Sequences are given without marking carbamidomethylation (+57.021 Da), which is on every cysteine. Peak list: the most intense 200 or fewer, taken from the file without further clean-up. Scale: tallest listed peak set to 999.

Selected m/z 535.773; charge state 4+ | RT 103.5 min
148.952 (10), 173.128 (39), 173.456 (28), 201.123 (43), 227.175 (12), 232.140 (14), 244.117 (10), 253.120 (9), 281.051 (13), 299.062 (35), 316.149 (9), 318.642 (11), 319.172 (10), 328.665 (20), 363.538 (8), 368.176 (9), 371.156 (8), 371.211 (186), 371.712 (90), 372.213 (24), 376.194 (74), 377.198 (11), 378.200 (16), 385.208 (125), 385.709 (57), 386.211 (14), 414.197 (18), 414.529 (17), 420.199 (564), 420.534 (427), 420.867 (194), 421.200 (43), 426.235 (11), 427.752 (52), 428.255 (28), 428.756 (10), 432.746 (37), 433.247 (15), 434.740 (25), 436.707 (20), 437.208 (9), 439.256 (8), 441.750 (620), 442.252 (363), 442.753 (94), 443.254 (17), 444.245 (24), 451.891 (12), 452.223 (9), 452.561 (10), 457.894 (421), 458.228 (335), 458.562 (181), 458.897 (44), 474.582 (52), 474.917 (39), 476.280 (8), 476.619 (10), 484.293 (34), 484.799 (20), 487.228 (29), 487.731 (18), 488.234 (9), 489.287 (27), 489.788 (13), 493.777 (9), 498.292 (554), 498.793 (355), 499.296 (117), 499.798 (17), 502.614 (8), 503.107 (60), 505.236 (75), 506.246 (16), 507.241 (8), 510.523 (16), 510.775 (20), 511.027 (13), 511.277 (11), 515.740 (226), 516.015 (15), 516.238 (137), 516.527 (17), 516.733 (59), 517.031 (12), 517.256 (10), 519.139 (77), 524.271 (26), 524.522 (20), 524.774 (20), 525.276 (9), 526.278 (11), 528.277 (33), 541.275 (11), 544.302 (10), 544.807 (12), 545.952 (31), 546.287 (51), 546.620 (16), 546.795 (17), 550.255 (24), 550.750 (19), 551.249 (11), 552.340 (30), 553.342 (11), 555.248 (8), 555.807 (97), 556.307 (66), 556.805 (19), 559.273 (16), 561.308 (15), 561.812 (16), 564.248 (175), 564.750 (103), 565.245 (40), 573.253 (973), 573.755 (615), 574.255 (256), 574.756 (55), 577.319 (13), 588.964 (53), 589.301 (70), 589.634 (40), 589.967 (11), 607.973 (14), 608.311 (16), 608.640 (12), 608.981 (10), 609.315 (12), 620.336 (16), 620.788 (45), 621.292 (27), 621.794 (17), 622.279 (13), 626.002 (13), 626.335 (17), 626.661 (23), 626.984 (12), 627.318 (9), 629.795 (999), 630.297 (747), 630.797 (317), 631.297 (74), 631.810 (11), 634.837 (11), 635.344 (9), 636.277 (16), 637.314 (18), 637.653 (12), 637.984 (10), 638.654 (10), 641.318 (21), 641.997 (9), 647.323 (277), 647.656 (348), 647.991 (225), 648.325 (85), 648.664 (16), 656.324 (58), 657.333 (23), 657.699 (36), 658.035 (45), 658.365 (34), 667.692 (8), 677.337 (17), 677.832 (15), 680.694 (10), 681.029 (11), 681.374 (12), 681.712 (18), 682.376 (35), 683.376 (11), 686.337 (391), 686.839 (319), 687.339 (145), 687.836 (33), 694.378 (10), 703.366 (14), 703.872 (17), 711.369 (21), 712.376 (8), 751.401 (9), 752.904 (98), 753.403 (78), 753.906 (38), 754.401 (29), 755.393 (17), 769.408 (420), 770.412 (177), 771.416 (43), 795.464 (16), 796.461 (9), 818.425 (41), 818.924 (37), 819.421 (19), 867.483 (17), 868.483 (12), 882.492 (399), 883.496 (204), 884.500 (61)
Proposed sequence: SLDKDPLLLS(+27.99)GTHVMEGSGR (prob. 90%)
Monoisotopic mass: 2139.0630 Da
Intensity explained: 88%
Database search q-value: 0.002
From protein: Plasma membrane calcium-transporting ATPase 1 (Atp2b1, G5E829)
Protein's organism: Mus musculus
Observed mass: 2139.063 Da
Order not shown by the fragments: S1-L2, G19-R20
Interpreted peaks: 232.140 [y(2)], 319.172 [y(3)], 376.194 [y(4)], 505.236 [y(5)], 253.120 [y(5)++], 636.277 [y(6)], 318.642 [y(6)++], 368.176 [y(7)++], 436.707 [y(8)++], 487.228 [y(9)++], 515.740 [y(10)++], 573.253 [y(11)++], 629.795 [y(12)++], 420.199 [y(12)+++], 686.337 [y(13)++], 457.894 [y(13)+++], 647.323 [y(18)+++], 201.123 [b(2)], 316.149 [b(3)], 444.245 [b(4)], 559.273 [b(5)], 656.324 [b(6)], 328.665 [b(6)++], 769.408 [b(7)], 385.208 [b(7)++], 882.492 [b(8)], 441.750 [b(8)++], 498.292 [b(9)++], 555.807 [b(10)++], 634.837 [b(12)++], 703.366 [b(13)++], 752.904 [b(14)++], 818.425 [b(15)++], 545.952 [b(15)+++], 588.964 [b(16)+++], 607.973 [b(17)+++], 244.117 [y(5)-H2O++], 564.248 [y(11)-H2O++], 620.788 [y(12)-H2O++], 677.337 [y(13)-H2O++], 426.235 [b(4)-H2O], 751.401 [b(7)-H2O], 432.746 [b(8)-H2O++], 489.287 [b(9)-H2O++], 546.795 [b(10)-H2O++], 173.128 [a(2)], 227.175 [internal LL], 439.256 [internal DPLL], 552.340 [internal PLLLS(+27.99)], 377.198 [y(4) isotope], 385.709 [b(7)++ isotope], 386.211 [b(7)++ 2nd isotope], 420.534 [y(12)+++ isotope], 420.867 [y(12)+++ 2nd isotope], 421.200 [y(12)+++ 3rd isotope], 433.247 [b(8)-H2O++ isotope], 437.208 [y(8)++ isotope], 442.252 [b(8)++ isotope], 442.753 [b(8)++ 2nd isotope], 443.254 [b(8)++ 3rd isotope], 458.228 [y(13)+++ isotope], 458.562 [y(13)+++ 2nd isotope], 458.897 [y(13)+++ 3rd isotope], 487.731 [y(9)++ isotope], 488.234 [y(9)++ 2nd isotope], 489.788 [b(9)-H2O++ isotope], 498.793 [b(9)++ isotope], 499.296 [b(9)++ 2nd isotope], 499.798 [b(9)++ 3rd isotope], 516.238 [y(10)++ isotope], 546.287 [b(15)+++ isotope], 546.620 [b(15)+++ 2nd isotope], 553.342 [internal PLLLS(+27.99) isotope], 556.307 [b(10)++ isotope], 556.805 [b(10)++ 2nd isotope], 564.750 [y(11)-H2O++ isotope], 573.755 [y(11)++ isotope], 574.255 [y(11)++ 2nd isotope], 574.756 [y(11)++ 3rd isotope], 589.301 [b(16)+++ isotope], 589.634 [b(16)+++ 2nd isotope], 589.967 [b(16)+++ 3rd isotope], 608.311 [b(17)+++ isotope], 608.640 [b(17)+++ 2nd isotope], 621.292 [y(12)-H2O++ isotope], 621.794 [y(12)-H2O++ 2nd isotope], 630.297 [y(12)++ isotope], 630.797 [y(12)++ 2nd isotope], 631.297 [y(12)++ 3rd isotope], 635.344 [b(12)++ isotope], 647.656 [y(18)+++ isotope], 647.991 [y(18)+++ 2nd isotope], 648.325 [y(18)+++ 3rd isotope], 657.333 [b(6) isotope], 686.839 [y(13)++ isotope], 687.339 [y(13)++ 2nd isotope], 687.836 [y(13)++ 3rd isotope], 703.872 [b(13)++ isotope], 753.403 [b(14)++ isotope], 753.906 [b(14)++ 2nd isotope], 754.401 [b(14)++ 3rd isotope], 770.412 [b(7) isotope], 771.416 [b(7) 2nd isotope], 818.924 [b(15)++ isotope], 819.421 [b(15)++ 2nd isotope], 883.496 [b(8) isotope], 884.500 [b(8) 2nd isotope]

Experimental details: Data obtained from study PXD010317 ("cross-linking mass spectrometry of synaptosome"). Source organism: Mus musculus. Sample details: run type: fraction series; strain: C57BL/6; material: hippocampus; extract: synaptosome fraction; treatment: DSSO cross-linking; fraction: SCX fraction 17. Proteolysis: trypsin. Fragmentation was carried out by CID, with LTQ Orbitrap Elite as the instrument.